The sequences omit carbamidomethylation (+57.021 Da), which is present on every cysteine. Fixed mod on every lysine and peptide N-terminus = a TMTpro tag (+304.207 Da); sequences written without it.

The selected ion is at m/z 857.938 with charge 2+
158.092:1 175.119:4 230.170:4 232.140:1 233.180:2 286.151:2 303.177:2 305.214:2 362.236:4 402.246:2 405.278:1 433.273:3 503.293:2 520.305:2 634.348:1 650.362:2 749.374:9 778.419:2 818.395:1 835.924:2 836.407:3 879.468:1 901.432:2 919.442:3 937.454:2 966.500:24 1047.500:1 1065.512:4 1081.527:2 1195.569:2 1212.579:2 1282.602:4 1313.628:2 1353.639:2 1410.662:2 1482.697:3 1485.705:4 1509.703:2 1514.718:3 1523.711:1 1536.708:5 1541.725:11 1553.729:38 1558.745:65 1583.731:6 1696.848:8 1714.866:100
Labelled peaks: {"y1-NH3": 158.092, "y1": 175.119, "y2": 232.140, "y3-NH3": 286.151, "y3": 303.177, "tag ion": 305.214, "b1": 362.236, "y4": 402.246, "a2": 405.278, "b2": 433.273, "y5": 503.293, "b3": 520.305, "b4": 634.348, "y6": 650.362, "b5": 749.374, "y7": 778.419, "b6-H2O": 818.395, "b6": 836.407, "y8": 879.468, "b7-H2O": 919.442, "b7": 937.454, "y9": 966.500, "b8-H2O": 1047.500, "b8": 1065.512, "y10": 1081.527, "y11": 1195.569, "b9": 1212.579, "y12": 1282.602, "b10": 1313.628, "y13": 1353.639, "parent": 1714.866}
Peptide: GASNDSTQFTVAGR [99%]
Modified residues: only the fixed ones
Theoretical neutral mass: 1713.8607 Da
Explained intensity: 55%
Measured neutral mass: 1713.861 Da
Order taken from the database: none

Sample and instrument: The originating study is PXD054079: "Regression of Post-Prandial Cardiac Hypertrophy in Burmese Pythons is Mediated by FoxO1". Organism of origin: Python bivittatus. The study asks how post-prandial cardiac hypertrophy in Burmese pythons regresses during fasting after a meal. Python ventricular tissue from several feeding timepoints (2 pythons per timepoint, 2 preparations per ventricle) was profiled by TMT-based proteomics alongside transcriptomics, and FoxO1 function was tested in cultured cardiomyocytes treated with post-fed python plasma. Peptides were produced with trypsin as the protease. Spectra were acquired on Q Exactive HF-X. These are deconvoluted peaks, so an ion of higher charge, the precursor included, can appear at its 1+ m/z.